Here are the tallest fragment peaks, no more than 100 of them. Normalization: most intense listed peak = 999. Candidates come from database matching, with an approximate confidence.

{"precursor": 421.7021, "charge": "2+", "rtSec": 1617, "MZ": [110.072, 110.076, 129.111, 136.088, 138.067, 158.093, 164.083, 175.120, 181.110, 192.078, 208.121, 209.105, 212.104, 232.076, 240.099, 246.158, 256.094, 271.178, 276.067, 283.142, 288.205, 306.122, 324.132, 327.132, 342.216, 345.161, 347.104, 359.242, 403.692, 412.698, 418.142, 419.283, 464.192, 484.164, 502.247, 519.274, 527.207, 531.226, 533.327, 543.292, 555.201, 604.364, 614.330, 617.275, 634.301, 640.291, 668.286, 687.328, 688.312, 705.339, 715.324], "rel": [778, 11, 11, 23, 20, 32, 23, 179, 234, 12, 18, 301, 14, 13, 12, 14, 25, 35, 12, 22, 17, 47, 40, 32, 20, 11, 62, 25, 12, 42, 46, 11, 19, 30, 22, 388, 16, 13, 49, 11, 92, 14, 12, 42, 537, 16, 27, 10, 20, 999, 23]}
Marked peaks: y(6) = 705.34, Imm-H = 110.07, y(5) = 634.30, y(4) = 519.27, b(2) = 209.11, a(2) = 181.11, y(1) = 175.12, b(5) = 555.20, int ADC[Carbamidomethyl] = 347.10, b(3)-H2O = 306.12, int ADC[Carbamidomethyl]A = 418.14, y(5)-NH3 = 617.28, precursor-H2O(2+) = 412.70, b(3) = 324.13, y(2)-NH3 = 271.18, y(1)-NH3 = 158.09, b(4) = 484.16, b(6) = 668.29, y(3) = 359.24, y(4)-NH3 = 502.25, y(6)-NH3 = 688.31, y(3)-NH3 = 342.22, y(2) = 288.21, a(6) = 640.29, a(5) = 527.21, int C[Carbamidomethyl]A = 232.08, int DC[Carbamidomethyl] = 276.07, int C[Carbamidomethyl]AI = 345.16, y(6)-H2O = 687.33
Candidate sequences:
  HADC[Carbamidomethyl]AIR	99%
Calculated mass: 841.3865 Da
Explained intensity: 91%
Source protein: HTH-type transcriptional regulator TtuA (RHE_CH02976, Q2K5Z3)
Species: Rhizobium etli
Measured neutral mass: 841.390 Da

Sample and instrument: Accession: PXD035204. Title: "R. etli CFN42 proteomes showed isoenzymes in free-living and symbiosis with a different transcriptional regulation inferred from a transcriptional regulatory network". Species sampled: Rhizobium etli CFN 42. Experimental condition: strain: CFN42; material: bacteroids from root nodules; setting: symbiosis with Phaseolus vulgaris; time: 18 days post-inoculation. Digestion of the proteins employed trypsin. The fragmentation method was HCD, and the measurements were made on LTQ.